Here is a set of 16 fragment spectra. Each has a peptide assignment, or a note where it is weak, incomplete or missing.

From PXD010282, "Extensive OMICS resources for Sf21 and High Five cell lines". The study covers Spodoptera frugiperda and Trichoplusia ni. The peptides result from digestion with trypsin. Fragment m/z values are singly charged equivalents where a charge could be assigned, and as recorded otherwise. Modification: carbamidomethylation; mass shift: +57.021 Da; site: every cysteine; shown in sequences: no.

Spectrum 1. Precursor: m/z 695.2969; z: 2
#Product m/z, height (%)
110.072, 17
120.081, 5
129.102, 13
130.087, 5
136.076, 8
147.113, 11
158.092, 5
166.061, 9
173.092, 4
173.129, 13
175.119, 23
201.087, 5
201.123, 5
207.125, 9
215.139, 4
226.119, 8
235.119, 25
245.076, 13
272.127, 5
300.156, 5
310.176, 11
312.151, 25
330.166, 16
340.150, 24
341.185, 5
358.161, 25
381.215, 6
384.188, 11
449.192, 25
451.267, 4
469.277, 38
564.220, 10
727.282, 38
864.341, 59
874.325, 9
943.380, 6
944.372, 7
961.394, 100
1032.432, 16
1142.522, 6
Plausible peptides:
- (fo)-ESLAPHYDNCR - 90%
Mass error: +1.0 ppm
Residues whose order the peaks leave open: E1-S2, N9-C10
Marked peaks:
961.394 → y7
864.341 → y6
727.282 → y5
235.119 → int. PH
449.192 → y3
358.161 → b3
340.150 → b3-H2O
175.119 → y1
110.072 → Imm-H
330.166 → a3
1032.432 → y8
245.076 → b2
173.129 → int. SL-CO
564.220 → y4
207.125 → int. PH-CO
136.076 → Imm-Y
944.372 → y7-NH3
943.380 → y7-H2O
201.123 → int. SL
158.092 → y1-NH3

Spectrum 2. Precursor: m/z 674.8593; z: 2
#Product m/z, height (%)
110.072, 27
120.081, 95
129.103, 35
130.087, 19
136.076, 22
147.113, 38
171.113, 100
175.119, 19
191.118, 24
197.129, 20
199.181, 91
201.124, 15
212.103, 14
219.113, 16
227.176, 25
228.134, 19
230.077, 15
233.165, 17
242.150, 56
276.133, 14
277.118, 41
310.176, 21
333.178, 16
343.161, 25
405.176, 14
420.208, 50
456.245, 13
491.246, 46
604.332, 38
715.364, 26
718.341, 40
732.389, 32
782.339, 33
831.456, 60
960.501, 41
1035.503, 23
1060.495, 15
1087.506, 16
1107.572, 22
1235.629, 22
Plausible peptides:
- IGAFEVQLASGEK - 99%
Mass error: +0.5 ppm
Residues whose order the peaks leave open: G11-E12
Marked peaks:
171.113 → b2
120.081 → Imm-F
831.456 → y8
242.150 → b3
420.208 → y4
491.246 → y5
277.118 → int. FE
960.501 → y9
604.332 → y6
147.113 → y1
129.103 → y1-H2O
732.389 → y7
715.364 → y7-NH3
191.118 → int. AF-CO
1235.629 → y12
1107.572 → y10
228.134 → int. VQ
130.087 → y1-NH3
219.113 → int. AF
333.178 → y3
405.176 → int. GAFE
276.133 → int. GAF

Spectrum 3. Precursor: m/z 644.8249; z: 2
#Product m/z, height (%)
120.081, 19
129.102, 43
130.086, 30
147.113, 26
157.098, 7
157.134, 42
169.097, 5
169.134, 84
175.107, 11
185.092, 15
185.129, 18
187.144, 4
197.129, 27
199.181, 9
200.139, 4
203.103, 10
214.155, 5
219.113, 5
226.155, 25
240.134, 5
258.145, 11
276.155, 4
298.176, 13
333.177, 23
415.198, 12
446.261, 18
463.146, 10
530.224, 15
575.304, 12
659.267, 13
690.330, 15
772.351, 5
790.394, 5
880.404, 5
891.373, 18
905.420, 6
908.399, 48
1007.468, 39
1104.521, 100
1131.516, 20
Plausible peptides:
- LAPVW(diox)DELGEK - 90%
Mass error: +0.4 ppm
Residues whose order the peaks leave open: L1-A2
Marked peaks:
1104.521 → y9
169.134 → int. PV-CO
908.399 → y7
129.102 → y1-H2O
157.134 → a2
1007.468 → y8
130.086 → y1-NH3
197.129 → int. PV
147.113 → y1
333.177 → y3
185.129 → b2
891.373 → y7-NH3
446.261 → y4
530.224 → int. PVW(diox)D
690.330 → y6
659.267 → int. PVW(diox)DE
575.304 → y5
415.198 → int. PVW(diox)
258.145 → y2-H2O
463.146 → int. W(diox)DE
169.097 → int. AP
772.351 → int. PVW(diox)DEL
276.155 → y2

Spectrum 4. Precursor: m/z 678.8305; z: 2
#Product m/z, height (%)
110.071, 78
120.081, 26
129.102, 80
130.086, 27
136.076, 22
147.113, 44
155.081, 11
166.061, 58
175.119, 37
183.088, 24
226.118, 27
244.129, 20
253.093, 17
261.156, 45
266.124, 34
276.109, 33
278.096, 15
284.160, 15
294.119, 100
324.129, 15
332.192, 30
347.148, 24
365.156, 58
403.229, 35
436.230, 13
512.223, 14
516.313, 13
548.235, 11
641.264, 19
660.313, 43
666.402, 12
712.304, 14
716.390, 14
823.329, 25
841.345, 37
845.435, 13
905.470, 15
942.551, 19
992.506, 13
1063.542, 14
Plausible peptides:
- (fo)-HQAFEAEIAANK - 90%
Mass error: -0.4 ppm
Residues whose order the peaks leave open: none
Marked peaks:
294.119 → b2
129.102 → y1-H2O
110.071 → Imm-H
365.156 → b3
166.061 → b1
261.156 → y2
147.113 → y1
841.345 → b7
403.229 → y4
266.124 → a2
276.109 → b2-H2O
332.192 → y3
130.086 → y1-NH3
120.081 → Imm-F
823.329 → b7-H2O
347.148 → b3-H2O
244.129 → y2-NH3
641.264 → b5
1063.542 → y10
712.304 → b6
512.223 → b4
716.390 → y7
845.435 → y8
992.506 → y9
516.313 → y5

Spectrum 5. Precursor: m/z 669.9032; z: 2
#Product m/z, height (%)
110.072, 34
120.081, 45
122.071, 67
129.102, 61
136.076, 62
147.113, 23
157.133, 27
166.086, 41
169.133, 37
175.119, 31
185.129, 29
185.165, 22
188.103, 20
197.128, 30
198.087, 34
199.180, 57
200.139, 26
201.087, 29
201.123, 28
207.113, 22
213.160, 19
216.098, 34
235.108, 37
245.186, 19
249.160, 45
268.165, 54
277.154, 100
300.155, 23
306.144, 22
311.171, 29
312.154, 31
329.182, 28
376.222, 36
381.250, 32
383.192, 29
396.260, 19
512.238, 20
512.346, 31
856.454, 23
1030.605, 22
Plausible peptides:
- QSLAEVAKPVALL - 70%
Marked peaks:
198.087 → b2-H2O
216.098 → b2
312.154 → b3-NH3
512.346 → y5
311.171 → b3-H2O
383.192 → b4-NH3
329.182 → b3
188.103 → a2
512.238 → b5-NH3
245.186 → y2

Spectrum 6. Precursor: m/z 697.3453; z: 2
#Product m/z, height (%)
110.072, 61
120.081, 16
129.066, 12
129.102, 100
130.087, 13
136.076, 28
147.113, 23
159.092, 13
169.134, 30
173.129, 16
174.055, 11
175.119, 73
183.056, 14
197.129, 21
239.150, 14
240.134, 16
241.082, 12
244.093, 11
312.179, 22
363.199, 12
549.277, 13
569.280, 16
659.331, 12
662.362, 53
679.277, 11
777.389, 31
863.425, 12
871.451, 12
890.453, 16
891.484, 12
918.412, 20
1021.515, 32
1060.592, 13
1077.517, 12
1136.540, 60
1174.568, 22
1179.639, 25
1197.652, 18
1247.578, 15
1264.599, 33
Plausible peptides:
- KQDMIDLWSTR with an M+1 precursor - 90%
Residues whose order the peaks leave open: M4-I5, S9-T10
Marked peaks:
175.119 → y1
1136.540 → y9
662.362 → y5
1264.599 → y10
1021.515 → y8
777.389 → y6
240.134 → b2-NH3
1247.578 → y10-NH3
239.150 → b2-H2O
549.277 → y4
159.092 → Imm-W
363.199 → y3

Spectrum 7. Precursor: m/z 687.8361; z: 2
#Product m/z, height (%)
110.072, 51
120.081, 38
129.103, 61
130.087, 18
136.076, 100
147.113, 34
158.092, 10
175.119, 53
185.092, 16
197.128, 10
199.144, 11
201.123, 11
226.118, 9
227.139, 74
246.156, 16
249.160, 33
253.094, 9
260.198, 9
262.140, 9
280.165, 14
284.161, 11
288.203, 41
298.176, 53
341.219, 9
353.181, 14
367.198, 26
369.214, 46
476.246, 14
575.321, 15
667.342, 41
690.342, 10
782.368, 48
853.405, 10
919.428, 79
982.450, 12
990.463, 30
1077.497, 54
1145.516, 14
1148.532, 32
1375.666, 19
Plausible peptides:
- (fo)-VVASAHDSYELR - 85%
Mass error: +0.1 ppm
Residues whose order the peaks leave open: V1-V2, S8-E10
Marked peaks:
136.076 → Imm-Y
919.428 → y7
227.139 → b2
1077.497 → y9
175.119 → y1
298.176 → b3
110.072 → Imm-H
782.368 → y6
667.342 → y5
288.203 → y2
1148.532 → y10
990.463 → y8
367.198 → b4-H2O
280.165 → b3-H2O
199.144 → a2
158.092 → y1-NH3
253.094 → int. HD

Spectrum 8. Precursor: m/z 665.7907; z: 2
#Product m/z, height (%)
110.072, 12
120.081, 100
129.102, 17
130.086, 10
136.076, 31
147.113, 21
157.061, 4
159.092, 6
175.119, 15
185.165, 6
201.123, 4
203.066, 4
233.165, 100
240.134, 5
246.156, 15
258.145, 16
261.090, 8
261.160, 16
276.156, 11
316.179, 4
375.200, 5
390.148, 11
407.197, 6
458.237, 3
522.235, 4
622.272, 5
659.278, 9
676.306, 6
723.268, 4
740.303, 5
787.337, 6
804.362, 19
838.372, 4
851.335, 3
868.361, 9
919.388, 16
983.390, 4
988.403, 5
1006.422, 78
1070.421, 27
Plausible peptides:
- FISDQW(diox)M(ox)EAR - 90%
Mass error: +0.7 ppm
Residues whose order the peaks leave open: F1-I2
Marked peaks:
120.081 → Imm-F
233.165 → a2
1006.422 → y8-CH4SO
1070.421 → y8
804.362 → y6-CH4SO
261.160 → b2
919.388 → y7-CH4SO
175.119 → y1
246.156 → y2
868.361 → y6
676.306 → y5-CH4SO
159.092 → Imm-W
375.200 → y3
740.303 → y5
201.123 → int. IS
522.235 → y4
983.390 → y7
203.066 → int. SD
458.237 → y4-CH4SO
851.335 → y6-NH3

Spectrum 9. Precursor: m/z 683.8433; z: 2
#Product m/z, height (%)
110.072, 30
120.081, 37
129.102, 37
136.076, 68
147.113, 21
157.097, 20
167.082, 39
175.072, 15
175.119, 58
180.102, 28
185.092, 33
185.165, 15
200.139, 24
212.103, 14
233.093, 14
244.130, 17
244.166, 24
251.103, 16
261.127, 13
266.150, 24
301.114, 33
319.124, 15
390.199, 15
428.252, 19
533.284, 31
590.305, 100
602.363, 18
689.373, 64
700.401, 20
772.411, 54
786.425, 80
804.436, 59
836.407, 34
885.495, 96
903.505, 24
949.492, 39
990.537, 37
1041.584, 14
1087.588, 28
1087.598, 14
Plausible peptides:
- SSSGVLM(ox)VGPNFR - 99%
Mass error: +0.7 ppm
Residues whose order the peaks leave open: S3-G4, P10-F12
Marked peaks:
590.305 → y5
885.495 → y8-CH4SO
689.373 → y6
175.119 → y1
772.411 → y7-CH4SO
949.492 → y8
120.081 → Imm-F
836.407 → y7
301.114 → b4-H2O
533.284 → y4
244.130 → int. SGV
175.072 → b2
319.124 → b4
1041.584 → y10-CH4SO

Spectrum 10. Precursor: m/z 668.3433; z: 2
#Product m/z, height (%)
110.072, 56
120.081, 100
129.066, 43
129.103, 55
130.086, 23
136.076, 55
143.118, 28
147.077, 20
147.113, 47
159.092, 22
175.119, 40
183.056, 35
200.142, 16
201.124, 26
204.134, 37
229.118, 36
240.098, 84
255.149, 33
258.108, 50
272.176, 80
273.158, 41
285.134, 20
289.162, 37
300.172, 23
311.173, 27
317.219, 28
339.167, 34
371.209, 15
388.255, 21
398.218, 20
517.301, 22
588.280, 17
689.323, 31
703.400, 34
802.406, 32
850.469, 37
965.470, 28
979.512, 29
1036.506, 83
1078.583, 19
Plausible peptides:
- EQVEFSVEAIGK - 99%
Mass error: +0.2 ppm
Residues whose order the peaks leave open: E1-Q2, S6-V7
Marked peaks:
120.081 → Imm-F
240.098 → b2-H2O
129.103 → y1-H2O
258.108 → b2
147.113 → y1
850.469 → y8
204.134 → y2
339.167 → b3-H2O
703.400 → y7
979.512 → y9
317.219 → y3
300.172 → y6-NH3 2+
130.086 → y1-NH3
517.301 → y5
388.255 → y4
1078.583 → y10

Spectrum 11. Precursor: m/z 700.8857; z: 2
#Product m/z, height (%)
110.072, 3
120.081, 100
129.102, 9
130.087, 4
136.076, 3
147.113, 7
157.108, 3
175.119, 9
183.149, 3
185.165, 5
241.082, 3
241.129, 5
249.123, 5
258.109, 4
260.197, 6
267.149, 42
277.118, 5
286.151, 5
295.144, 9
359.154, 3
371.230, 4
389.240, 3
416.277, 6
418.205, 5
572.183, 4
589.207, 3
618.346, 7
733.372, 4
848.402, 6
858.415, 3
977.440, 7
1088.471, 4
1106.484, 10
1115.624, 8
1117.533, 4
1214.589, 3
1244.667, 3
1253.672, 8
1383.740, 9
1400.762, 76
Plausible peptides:
- REPIQAVQ(deam)VFGR - 15%
- REPIQ(deam)AVQVFGR - 10%
Marked peaks for the first candidate:
120.081 → Imm-F
1400.762 → p
175.119 → y1
1115.624 → y10
286.151 → b2
157.108 → y1-H2O
1244.667 → y11

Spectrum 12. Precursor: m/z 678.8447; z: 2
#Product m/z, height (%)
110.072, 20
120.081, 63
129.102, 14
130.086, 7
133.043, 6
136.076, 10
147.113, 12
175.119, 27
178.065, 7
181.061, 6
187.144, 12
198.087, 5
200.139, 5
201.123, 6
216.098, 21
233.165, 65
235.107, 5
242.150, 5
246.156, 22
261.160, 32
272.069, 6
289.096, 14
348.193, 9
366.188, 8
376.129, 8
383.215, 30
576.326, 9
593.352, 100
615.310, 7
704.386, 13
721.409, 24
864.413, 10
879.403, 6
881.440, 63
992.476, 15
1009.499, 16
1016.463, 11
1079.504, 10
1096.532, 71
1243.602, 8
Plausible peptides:
- LFSQCQPIHAR - 99%
Mass error: -1.5 ppm
Residues whose order the peaks leave open: P7-I8
Marked peaks:
593.352 → y5
1096.532 → y9
233.165 → a2
881.440 → y7
120.081 → Imm-F
261.160 → b2
383.215 → y3
175.119 → y1
721.409 → y6
246.156 → y2
216.098 → int. SQ
110.072 → Imm-H
1009.499 → y8
992.476 → y8-NH3
289.096 → int. QC
704.386 → y6-NH3
1079.504 → y9-NH3
864.413 → y7-NH3
576.326 → y5-NH3
348.193 → b3
376.129 → int. SQC
366.188 → y3-NH3
1243.602 → y10
133.043 → Imm-C(cam)
235.107 → int. FS
198.087 → int. SQ-H2O

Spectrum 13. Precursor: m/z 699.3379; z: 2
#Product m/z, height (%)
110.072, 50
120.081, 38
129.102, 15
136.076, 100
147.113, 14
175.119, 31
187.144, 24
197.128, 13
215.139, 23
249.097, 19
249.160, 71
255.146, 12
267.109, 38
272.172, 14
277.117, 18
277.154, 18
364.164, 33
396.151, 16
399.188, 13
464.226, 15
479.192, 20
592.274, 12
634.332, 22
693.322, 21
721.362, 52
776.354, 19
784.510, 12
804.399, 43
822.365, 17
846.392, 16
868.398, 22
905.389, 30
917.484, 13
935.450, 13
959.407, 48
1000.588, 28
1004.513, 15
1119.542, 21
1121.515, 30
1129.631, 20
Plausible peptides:
- LTDSLM(ox)SGLAW(diox)R - 85%
Mass error: -3.2 ppm
Residues whose order the peaks leave open: L1-T2, D3-L5, G8-L9, A10-W11
Marked peaks:
721.362 → y6
804.399 → y7-CH4SO
175.119 → y1
187.144 → a2
215.139 → b2
868.398 → y7
634.332 → y5
1119.542 → y10-CH4SO
464.226 → y3
1004.513 → y9-CH4SO
917.484 → y8-CH4SO
399.188 → b4-H2O
197.128 → b2-H2O
592.274 → y10 2+
Likely also present: YLGELETLDCGK (2+, m/z 699.33): y1 147.113, b2 277.154, y3 364.164, y4 479.192, y6 693.322, y7 822.365, y8 935.450, y10 1121.515

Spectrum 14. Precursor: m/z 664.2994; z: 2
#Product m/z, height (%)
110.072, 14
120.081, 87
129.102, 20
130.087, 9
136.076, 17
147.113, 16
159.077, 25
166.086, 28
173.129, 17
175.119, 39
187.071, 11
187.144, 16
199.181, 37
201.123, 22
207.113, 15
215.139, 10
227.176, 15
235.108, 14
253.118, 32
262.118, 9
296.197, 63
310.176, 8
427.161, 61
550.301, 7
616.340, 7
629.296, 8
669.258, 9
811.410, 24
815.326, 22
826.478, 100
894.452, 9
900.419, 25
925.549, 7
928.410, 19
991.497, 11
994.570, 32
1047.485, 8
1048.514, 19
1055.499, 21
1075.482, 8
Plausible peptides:
- EDGRDNQLFSF - 85%
Mass error: +0.2 ppm
Residues whose order the peaks leave open: E1-Q7
Marked peaks:
120.081 → Imm-F
253.118 → y2
166.086 → y1
900.419 → a8
815.326 → b7
928.410 → b8
235.108 → y2-H2O
669.258 → b6-H2O
1075.482 → b9
1047.485 → a9

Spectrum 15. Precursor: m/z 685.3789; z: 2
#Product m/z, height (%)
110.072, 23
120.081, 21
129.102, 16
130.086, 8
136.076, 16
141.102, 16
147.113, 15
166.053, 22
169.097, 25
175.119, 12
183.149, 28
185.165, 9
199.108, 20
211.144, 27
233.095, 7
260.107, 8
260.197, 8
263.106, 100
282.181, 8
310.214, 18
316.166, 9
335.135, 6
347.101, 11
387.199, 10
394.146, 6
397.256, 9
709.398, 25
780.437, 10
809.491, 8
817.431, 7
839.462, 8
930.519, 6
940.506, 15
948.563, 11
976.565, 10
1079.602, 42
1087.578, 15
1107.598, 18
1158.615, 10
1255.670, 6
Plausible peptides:
- LPAFTAELEHLK with an M+1 precursor - 99%
Residues whose order the peaks leave open: A6-E9
Marked peaks:
183.149 → a2
211.144 → b2
110.072 → Imm-H
120.081 → Imm-F
129.102 → y1-H2O
940.506 → y8
1087.578 → y9
147.113 → y1
1158.615 → y10
316.166 → int. PAF
397.256 → y3
839.462 → y7
130.086 → y1-NH3
260.197 → y2
282.181 → b3
1255.670 → y11

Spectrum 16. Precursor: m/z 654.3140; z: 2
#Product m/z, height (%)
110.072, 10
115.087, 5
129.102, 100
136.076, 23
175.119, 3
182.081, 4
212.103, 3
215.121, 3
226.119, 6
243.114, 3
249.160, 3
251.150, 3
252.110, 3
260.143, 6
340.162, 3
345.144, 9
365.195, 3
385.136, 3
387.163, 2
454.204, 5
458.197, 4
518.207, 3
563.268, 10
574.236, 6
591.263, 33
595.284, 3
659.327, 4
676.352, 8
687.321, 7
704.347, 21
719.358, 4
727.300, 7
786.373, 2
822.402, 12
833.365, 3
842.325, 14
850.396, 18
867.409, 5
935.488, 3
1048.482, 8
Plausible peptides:
- MKPNQNHIYY - 98%
Mass error: +0.5 ppm
Residues whose order the peaks leave open: M1-K2, P3-N6
Marked peaks:
591.263 → int. PNQNH
136.076 → Imm-Y
704.347 → int. PNQNHI
850.396 → b7
822.402 → a7
110.072 → Imm-H
345.144 → y2
1048.482 → y8
260.143 → b2
454.204 → int. PNQN
182.081 → y1
340.162 → int. PNQ
833.365 → b7-NH3
365.195 → int. NHI
595.284 → y4
243.114 → b2-NH3